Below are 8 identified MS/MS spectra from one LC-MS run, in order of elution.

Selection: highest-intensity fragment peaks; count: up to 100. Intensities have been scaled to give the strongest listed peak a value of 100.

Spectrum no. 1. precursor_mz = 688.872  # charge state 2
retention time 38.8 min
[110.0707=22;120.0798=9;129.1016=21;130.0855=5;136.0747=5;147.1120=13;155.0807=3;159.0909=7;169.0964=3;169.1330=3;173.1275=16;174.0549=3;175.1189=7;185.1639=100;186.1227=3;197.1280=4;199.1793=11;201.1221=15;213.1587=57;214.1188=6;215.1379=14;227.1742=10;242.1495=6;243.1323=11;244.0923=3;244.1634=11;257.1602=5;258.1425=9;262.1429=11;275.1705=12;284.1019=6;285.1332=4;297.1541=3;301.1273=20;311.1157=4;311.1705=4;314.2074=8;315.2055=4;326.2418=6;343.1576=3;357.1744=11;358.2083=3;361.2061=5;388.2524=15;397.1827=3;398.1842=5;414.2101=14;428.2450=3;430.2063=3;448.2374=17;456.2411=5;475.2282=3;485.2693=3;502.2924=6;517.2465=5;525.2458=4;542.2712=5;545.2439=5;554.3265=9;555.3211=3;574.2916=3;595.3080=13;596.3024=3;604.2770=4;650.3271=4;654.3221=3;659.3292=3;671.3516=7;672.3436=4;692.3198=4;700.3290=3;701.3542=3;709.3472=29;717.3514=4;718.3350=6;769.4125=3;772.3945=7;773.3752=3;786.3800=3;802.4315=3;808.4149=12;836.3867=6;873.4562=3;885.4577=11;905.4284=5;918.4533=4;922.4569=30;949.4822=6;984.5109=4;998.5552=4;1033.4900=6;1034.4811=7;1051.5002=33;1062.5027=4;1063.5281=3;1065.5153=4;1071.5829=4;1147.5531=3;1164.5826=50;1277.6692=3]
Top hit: VILENVNFSVDK
Certainty: 0.99
Assigned peaks:
ion	m/z
imm(F)	120.0798
y1-H2O	129.1016
y1-NH3	130.0855
y1	147.1120
a2	185.1639
int NV-CO	186.1227
int IL-CO	199.1793
b2	213.1587
int NV	214.1188
int LE-CO	215.1379
int IL	227.1742
int LE	243.1323
int EN	244.0923
b3	326.2418
int ENV	343.1576
int LEN	357.1744
y3	361.2061
y4	448.2374
int LENV	456.2411
int NVNF	475.2282
y9-H2O 2+	517.2465
y5	595.3080
y6-NH3	692.3198
y6	709.3472
y7	808.4149
y8-NH3	905.4284
y8	922.4569
y9-H2O	1033.4900
y9-NH3	1034.4811
y9	1051.5002
y10-NH3	1147.5531
y10	1164.5826
y11	1277.6692

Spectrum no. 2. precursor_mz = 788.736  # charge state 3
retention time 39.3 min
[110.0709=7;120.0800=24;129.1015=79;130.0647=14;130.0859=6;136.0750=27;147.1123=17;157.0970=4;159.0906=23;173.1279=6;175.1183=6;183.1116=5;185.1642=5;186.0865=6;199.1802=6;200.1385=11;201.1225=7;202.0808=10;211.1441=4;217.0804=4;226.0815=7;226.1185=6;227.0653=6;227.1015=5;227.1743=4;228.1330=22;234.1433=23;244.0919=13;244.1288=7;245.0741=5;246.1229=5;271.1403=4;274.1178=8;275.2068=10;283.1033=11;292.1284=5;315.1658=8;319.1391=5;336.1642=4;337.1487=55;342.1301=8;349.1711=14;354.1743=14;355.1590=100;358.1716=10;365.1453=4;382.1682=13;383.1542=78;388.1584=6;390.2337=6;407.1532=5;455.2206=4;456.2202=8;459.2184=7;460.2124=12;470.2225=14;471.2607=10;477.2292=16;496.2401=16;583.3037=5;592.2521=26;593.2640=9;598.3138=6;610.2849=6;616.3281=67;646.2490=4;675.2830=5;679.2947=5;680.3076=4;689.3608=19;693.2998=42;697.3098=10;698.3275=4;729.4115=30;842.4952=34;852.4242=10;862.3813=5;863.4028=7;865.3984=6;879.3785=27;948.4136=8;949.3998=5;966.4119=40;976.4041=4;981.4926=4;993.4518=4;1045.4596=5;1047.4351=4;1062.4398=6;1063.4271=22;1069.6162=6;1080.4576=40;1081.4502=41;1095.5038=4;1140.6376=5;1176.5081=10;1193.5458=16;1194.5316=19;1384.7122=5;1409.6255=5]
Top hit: GGKDLFAYQDEANIILPEDKK
Certainty: 0.99
Assigned peaks:
ion	m/z
imm(F)	120.0800
y1-H2O	129.1015
y1-NH3	130.0859
imm(Y)	136.0750
y1	147.1123
b3-NH3	226.1185
y2	275.2068
int PED	342.1301
b4	358.1716
y3	390.2337
int YQD	407.1532
int PEDK	470.2225
b5	471.2607
y5-H2O	598.3138
y5	616.3281
b7	689.3608
y6	729.4115
y7	842.4952
b8	852.4242
y9	1069.6162
b10	1095.5038
y12	1384.7122
b13	1409.6255

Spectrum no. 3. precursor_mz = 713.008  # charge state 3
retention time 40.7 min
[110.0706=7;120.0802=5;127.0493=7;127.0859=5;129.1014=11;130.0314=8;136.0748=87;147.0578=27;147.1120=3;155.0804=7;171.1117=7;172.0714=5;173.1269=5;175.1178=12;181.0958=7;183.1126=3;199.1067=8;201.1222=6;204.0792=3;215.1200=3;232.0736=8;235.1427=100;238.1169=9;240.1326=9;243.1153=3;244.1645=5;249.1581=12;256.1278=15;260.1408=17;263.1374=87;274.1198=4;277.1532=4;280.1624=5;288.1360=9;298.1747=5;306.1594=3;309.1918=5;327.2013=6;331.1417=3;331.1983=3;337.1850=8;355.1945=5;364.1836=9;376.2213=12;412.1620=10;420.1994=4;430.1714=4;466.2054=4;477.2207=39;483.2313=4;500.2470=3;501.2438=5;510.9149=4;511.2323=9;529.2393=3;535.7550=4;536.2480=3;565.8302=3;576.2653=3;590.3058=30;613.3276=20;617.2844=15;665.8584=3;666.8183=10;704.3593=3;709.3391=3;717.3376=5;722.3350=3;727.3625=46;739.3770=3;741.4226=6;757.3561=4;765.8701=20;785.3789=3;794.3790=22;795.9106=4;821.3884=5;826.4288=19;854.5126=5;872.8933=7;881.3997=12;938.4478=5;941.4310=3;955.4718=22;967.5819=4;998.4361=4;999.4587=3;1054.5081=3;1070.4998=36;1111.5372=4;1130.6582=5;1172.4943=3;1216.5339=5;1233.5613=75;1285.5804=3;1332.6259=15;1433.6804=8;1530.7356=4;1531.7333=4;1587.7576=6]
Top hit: VYLC[+71.0371]GPTVYDEVHIGNMR
Certainty: 0.90
Assigned peaks:
ion	m/z
imm(H)	110.0706
int GP-CO	127.0859
imm(Y)	136.0748
int GP	155.0804
int IG	171.1117
int GN	172.0714
int TV-CO	173.1269
y1	175.1178
int PT-H2O	181.0958
int TV-H2O	183.1126
int PT	199.1067
int TV	201.1222
int C[+71.0371]G-CO	204.0792
int C[+71.0371]G	232.0736
a2	235.1427
int GPT-H2O	238.1169
int YL-CO	249.1581
int GPT	256.1278
int LC[+71.0371]-CO	260.1408
b2	263.1374
int YL	277.1532
int PTV-H2O	280.1624
int LC[+71.0371]	288.1360
int PTV	298.1747
y2	306.1594
int GPTV	355.1945
y6 2+	364.1836
b3	376.2213
y3	420.1994
int C[+71.0371]GPT	430.1714
y4	477.2207
y9 2+	535.7550
int PTVYD	576.2653
y5	590.3058
y10 2+	617.2844
y11 2+	666.8183
y12 2+	717.3376
y6	727.3625
y13-NH3 2+	757.3561
y13 2+	765.8701
y14-H2O 2+	785.3789
y14 2+	794.3790
y7	826.4288
y15-NH3 2+	872.8933
y15 2+	881.3997
y8-NH3	938.4478
y8	955.4718
y9	1070.4998
y10-NH3	1216.5339
y10	1233.5613
y11	1332.6259
y12	1433.6804
y13	1530.7356
y13 M+1	1531.7333
y14	1587.7576

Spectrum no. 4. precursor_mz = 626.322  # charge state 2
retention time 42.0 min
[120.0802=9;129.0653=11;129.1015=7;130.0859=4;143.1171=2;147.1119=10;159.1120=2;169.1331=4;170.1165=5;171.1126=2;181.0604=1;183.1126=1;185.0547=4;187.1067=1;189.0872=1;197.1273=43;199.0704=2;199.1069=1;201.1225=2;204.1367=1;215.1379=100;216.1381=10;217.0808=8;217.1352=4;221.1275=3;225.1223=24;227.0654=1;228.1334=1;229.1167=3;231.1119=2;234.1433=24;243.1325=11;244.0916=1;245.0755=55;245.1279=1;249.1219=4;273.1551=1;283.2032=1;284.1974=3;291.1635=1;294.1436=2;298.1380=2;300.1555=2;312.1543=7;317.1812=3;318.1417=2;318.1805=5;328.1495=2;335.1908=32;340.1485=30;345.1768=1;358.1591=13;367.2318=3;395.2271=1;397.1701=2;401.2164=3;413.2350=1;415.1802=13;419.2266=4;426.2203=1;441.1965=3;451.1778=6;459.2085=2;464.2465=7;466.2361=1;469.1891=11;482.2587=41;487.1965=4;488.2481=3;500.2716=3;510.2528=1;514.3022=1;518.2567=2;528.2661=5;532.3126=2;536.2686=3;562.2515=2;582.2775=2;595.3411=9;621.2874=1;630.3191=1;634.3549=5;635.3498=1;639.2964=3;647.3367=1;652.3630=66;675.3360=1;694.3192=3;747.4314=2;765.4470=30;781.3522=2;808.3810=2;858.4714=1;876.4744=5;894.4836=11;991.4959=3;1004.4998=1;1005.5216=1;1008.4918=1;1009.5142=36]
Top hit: EIDELGIFTSK
Certainty: 0.99
Assigned peaks:
ion	m/z
imm(F)	120.0802
y1-H2O	129.1015
y1-NH3	130.0859
int LG-CO	143.1171
y1	147.1119
int LG	171.1126
int TS	189.0872
int ID-CO	201.1225
a2	215.1379
int DE-CO	217.0808
int FT-CO	221.1275
b2-H2O	225.1223
int DE-H2O	227.0654
int ID	229.1167
int FT-H2O	231.1119
y2	234.1433
b2	243.1325
int DE	245.0755
int FT	249.1219
int LGI	284.1974
int ELG	300.1555
y3-H2O	317.1812
int GIF	318.1805
y3	335.1908
b3-H2O	340.1485
b3	358.1591
int ELGI	413.2350
int DELG	415.1802
int GIFT	419.2266
a4	459.2085
y4-H2O	464.2465
b4-H2O	469.1891
y4	482.2587
b4	487.1965
b5-H2O	582.2775
y5	595.3411
y6-H2O	634.3549
b6-H2O	639.2964
y6	652.3630
y7-H2O	747.4314
y7	765.4470
y8-H2O	876.4744
y8	894.4836
y9-H2O	991.4959
y9	1009.5142

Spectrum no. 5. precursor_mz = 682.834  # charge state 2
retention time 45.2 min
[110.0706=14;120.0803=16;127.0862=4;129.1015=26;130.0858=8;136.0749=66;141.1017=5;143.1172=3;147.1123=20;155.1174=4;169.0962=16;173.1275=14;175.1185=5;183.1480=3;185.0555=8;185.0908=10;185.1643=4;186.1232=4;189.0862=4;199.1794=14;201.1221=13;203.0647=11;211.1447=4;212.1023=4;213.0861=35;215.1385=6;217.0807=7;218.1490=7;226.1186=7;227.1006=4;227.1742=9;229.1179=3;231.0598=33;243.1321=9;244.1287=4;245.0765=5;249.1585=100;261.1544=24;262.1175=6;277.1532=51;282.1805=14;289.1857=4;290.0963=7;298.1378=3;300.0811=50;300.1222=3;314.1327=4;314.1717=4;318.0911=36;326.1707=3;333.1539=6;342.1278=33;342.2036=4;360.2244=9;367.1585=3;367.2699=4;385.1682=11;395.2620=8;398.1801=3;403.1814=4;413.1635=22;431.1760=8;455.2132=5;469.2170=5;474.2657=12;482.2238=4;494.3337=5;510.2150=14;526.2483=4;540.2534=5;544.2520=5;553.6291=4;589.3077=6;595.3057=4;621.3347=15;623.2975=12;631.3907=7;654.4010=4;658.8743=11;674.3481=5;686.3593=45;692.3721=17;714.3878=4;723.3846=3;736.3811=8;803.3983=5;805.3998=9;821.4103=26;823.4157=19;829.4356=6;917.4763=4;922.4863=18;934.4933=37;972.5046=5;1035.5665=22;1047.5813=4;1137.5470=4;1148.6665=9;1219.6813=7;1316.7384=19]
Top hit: DDSILEAFNVNK
Certainty: 0.99
Assigned peaks:
ion	m/z
imm(F)	120.0803
y1-H2O	129.1015
y1-NH3	130.0858
y1	147.1123
a2	203.0647
b2	231.0598
y2-NH3	244.1287
y2	261.1544
a3	290.0963
b3-H2O	300.0811
int LEA	314.1717
b3	318.0911
int AFN	333.1539
y3	360.2244
a4	403.1814
b4-H2O	413.1635
b4	431.1760
y4	474.2657
b5-H2O	526.2483
b5	544.2520
y5	621.3347
y6	692.3721
y7-H2O	803.3983
y7	821.4103
y8-NH3	917.4763
y8	934.4933
y9	1047.5813
Further peaks fit a co-eluting peptide: YILPDEPAIIVHPNWAAK/3 at m/z 683.03, with y2 218.1490, b2 277.1532, y3 289.1857, y5 589.3077, y6 686.3593, y7 823.4157, y8 922.4863, y9 1035.5665, y12 1316.7384

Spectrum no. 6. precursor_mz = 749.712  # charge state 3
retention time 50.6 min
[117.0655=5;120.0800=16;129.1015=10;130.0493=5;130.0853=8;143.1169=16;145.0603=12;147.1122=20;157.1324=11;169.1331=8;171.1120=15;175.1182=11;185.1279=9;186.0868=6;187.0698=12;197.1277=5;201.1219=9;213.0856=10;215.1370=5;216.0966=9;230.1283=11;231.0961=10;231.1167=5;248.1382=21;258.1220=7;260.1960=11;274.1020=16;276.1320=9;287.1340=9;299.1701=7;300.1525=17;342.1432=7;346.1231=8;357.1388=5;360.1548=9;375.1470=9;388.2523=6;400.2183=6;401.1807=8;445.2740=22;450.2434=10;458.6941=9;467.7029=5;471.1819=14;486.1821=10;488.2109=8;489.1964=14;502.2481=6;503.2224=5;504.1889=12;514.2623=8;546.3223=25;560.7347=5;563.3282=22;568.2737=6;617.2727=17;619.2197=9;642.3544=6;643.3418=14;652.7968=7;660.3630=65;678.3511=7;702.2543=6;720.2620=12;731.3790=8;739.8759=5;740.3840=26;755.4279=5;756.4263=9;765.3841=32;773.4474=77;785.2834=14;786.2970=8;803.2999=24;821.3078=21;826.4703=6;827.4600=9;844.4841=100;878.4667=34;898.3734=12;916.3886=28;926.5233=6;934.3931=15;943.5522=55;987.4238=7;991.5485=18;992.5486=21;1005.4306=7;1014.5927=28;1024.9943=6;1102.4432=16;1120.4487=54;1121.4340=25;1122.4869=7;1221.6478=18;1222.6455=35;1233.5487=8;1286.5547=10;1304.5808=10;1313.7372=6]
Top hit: SGETEDTTIADLAVALNTGQIK
Certainty: 0.99
Assigned peaks:
ion	m/z
a2	117.0655
y1-H2O	129.1015
y1-NH3	130.0853
int AV-CO	143.1169
b2	145.0603
y1	147.1122
int IA-CO	157.1324
int AV	171.1120
int IA	185.1279
int GQ	186.0868
int GE	187.0698
int TI-H2O	197.1277
int ET-H2O	213.0856
int TI	215.1370
int NT	216.0966
int ET	231.0961
y2	260.1960
b3	274.1020
int TGQ	287.1340
int ALN	299.1701
int IAD	300.1525
int TED	346.1231
b4-H2O	357.1388
b4	375.1470
y3	388.2523
int ALNT	400.2183
y4	445.2740
b5-H2O	486.1821
b5	504.1889
y5	546.3223
b6	619.2197
y6-H2O	642.3544
y6-NH3	643.3418
y6	660.3630
b7-H2O	702.2543
b7	720.2620
y7-H2O	755.4279
y7-NH3	756.4263
y7	773.4474
b8-H2O	803.2999
b8	821.3078
y8-H2O	826.4703
y8-NH3	827.4600
y8	844.4841
b9-H2O	916.3886
y9-NH3	926.5233
b9	934.3931
y9	943.5522
b10-H2O	987.4238
b10	1005.4306
y10	1014.5927
b11-H2O	1102.4432
b11	1120.4487
b12	1233.5487
b13-H2O	1286.5547
b13	1304.5808
y13	1313.7372
Further peaks fit a co-eluting peptide: QFTELLSDIGFAR/2 at m/z 748.89, with y1 175.1182, b2 276.1320, y4 450.2434, y5 563.3282, y6 678.3511, y7 765.3841, y8 878.4667, y9 991.5485, y11 1221.6478

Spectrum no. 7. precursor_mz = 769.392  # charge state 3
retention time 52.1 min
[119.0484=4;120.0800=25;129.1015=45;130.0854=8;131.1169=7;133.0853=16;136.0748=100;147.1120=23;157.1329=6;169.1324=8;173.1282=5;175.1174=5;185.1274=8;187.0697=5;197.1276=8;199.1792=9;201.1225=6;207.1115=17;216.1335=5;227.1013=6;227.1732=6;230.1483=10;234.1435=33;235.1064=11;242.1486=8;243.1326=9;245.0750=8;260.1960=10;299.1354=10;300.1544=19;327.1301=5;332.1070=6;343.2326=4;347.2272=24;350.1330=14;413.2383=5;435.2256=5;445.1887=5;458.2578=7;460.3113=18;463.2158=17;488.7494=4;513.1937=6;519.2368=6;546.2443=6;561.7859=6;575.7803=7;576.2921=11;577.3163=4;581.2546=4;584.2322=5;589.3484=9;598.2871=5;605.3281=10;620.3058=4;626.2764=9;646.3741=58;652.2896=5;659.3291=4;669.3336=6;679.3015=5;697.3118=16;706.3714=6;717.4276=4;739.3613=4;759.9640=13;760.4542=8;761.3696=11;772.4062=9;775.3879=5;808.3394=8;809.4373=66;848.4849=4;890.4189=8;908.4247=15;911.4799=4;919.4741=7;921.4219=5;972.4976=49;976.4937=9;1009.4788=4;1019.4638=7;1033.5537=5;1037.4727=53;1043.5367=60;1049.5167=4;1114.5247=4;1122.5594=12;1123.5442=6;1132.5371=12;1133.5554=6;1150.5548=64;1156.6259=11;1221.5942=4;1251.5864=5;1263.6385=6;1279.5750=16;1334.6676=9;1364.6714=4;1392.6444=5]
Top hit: TKLDFTSDELIAYYGELISK
Certainty: 0.99
Assigned peaks:
ion	m/z
imm(F)	120.0800
y1-H2O	129.1015
y1-NH3	130.0854
imm(Y)	136.0748
y1	147.1120
int IA-CO	157.1329
int IS-CO	173.1282
int IA	185.1274
int GE	187.0697
int LI-CO	199.1792
int IS	201.1225
int AY-CO	207.1115
y2-H2O	216.1335
int LI	227.1732
b2	230.1483
y2	234.1435
int AY	235.1064
int EL	243.1326
int DE	245.0750
int YY-CO	299.1354
int GEL	300.1544
int YY	327.1301
int SDE	332.1070
b3	343.2326
y3	347.2272
int YGE	350.1330
int GELI	413.2383
int SDEL	445.1887
b4	458.2578
y4	460.3113
int YGEL	463.2158
int YYGE	513.1937
b9 2+	519.2368
b10 2+	575.7803
y5	589.3484
b5	605.3281
y6	646.3741
b12-NH3 2+	659.3291
b6	706.3714
b7-H2O	775.3879
y7	809.4373
b8-H2O	890.4189
b8	908.4247
y8	972.4976
a9	1009.4788
b9-H2O	1019.4638
b9	1037.4727
y9	1043.5367
a10	1122.5594
b10-H2O	1132.5371
b10	1150.5548
y10	1156.6259
b11	1263.6385
b12	1334.6676

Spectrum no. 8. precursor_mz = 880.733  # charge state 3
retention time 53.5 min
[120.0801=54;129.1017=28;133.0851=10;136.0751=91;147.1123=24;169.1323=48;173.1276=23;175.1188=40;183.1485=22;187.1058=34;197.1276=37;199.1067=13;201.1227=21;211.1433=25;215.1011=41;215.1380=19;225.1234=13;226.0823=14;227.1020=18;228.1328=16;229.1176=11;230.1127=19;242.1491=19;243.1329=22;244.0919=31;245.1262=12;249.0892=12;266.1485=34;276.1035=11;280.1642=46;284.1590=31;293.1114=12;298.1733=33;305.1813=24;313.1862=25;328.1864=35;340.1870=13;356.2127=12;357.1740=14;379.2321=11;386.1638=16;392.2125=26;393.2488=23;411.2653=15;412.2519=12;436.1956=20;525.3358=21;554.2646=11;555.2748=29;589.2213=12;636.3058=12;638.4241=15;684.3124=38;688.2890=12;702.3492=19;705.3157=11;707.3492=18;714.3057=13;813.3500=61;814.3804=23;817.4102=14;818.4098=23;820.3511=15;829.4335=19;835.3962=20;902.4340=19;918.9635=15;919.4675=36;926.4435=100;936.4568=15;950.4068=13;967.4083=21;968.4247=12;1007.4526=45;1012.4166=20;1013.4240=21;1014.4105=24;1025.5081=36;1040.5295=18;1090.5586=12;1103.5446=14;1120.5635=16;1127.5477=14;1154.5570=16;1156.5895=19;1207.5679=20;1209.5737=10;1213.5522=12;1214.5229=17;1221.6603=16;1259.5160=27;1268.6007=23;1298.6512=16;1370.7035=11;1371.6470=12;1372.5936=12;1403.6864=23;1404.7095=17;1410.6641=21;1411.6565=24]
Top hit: VGNDYGVDFYELNEVIEEYSSAK
Certainty: 0.99
Assigned peaks:
ion	m/z
imm(F)	120.0801
a2	129.1017
imm(Y)	136.0751
y1	147.1123
y2-NH3	201.1227
y3	305.1813
int ELN	357.1740
b4	386.1638
y4	392.2125
y5	555.2748
b6-NH3	589.2213
y6	684.3124
b7-NH3	688.2890
b7	705.3157
y7	813.3500
b8	820.3511
y8	926.4435
b9	967.4083
y9	1025.5081
y10	1154.5570
b11	1259.5160
y11	1268.6007
b12	1372.5936

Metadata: Peptides were generated by digestion with trypsin. Fragmentation by HCD; spectra measured on Orbitrap Exploris 480.